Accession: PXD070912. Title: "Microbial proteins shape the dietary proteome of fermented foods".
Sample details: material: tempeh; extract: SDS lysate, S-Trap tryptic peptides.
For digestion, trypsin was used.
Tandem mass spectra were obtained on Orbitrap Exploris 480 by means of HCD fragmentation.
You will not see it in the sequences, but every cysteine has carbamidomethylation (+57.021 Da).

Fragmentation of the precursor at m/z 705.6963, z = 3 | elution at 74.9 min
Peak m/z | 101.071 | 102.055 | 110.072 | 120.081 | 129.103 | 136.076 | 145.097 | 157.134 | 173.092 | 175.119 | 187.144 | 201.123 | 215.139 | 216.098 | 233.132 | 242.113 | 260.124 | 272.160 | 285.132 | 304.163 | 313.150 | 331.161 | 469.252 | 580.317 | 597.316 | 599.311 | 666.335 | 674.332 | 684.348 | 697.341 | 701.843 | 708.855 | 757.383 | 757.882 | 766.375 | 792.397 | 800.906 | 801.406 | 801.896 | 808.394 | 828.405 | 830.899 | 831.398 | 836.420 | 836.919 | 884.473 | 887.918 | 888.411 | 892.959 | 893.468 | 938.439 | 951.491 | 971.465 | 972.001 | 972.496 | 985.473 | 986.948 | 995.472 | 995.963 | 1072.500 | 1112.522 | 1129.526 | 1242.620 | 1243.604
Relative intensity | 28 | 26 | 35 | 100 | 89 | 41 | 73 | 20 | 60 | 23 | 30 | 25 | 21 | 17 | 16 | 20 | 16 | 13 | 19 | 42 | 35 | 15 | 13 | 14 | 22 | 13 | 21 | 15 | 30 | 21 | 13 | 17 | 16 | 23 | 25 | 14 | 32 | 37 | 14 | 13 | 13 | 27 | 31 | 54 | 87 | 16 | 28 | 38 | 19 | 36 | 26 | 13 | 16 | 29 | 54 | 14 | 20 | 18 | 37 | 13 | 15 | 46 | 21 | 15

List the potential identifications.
{"TASAIASGTLLGTFEDNRYK": "99%"}

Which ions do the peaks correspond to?
immonium E at 102.055; immonium F at 120.081; y_1-18 at 129.103; immonium Y at 136.076; a_2 at 145.097; b_2 at 173.092; internal ASG at 216.098; b_3-18 at 242.113; b_3 at 260.124; internal SAI at 272.160; b_4-18 at 313.150; b_4 at 331.161; y_4 at 580.317; y_13^2+ at 757.383; y_13^2+ iso1 at 757.882; y_14-17^2+ at 792.397; y_14^2+ at 800.906; y_14^2+ iso1 at 801.406; y_15^2+ at 836.420; y_15^2+ iso1 at 836.919; y_16^2+ at 892.959; y_16^2+ iso1 at 893.468; y_7 at 971.465; y_18^2+ at 972.001; y_18^2+ iso1 at 972.496; y_8 at 1072.500; y_9-17 at 1112.522; y_9 at 1129.526; y_10 at 1242.620

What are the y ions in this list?
y4, y7, y8, y9, y10, y13, y14, y15, y16 and y18.